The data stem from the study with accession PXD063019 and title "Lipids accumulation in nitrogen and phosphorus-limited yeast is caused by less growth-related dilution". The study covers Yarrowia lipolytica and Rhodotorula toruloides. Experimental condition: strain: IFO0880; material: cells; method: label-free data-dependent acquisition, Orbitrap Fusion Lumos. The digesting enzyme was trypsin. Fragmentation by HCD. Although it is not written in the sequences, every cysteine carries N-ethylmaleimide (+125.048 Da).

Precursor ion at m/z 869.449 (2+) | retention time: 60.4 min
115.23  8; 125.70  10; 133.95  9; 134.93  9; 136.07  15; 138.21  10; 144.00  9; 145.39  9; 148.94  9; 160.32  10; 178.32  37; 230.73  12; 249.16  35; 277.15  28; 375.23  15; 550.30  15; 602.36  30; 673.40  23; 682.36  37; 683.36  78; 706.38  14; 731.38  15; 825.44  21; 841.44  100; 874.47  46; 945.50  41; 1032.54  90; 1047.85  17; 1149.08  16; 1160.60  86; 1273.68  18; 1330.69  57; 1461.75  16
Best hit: YLMGLQSASNAGAVVTR
Estimated probability: 99%
Modified residues: none
Formula: C74H124N22O24S
Cleavages seen: 10 of 16
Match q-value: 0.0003
Neutral mass: 1736.883 Da
Peak identities: y3+ = 375.23, y6+ = 602.36, y7+ = 673.40, y9+ = 874.47, y10+ = 945.50, y11+ = 1032.54, y12+ = 1160.60, y13+ = 1273.68, y14+ = 1330.69, y15+ = 1461.75, y15++ = 731.38, b2+ = 277.15, a2+ = 249.16, imm Y = 136.07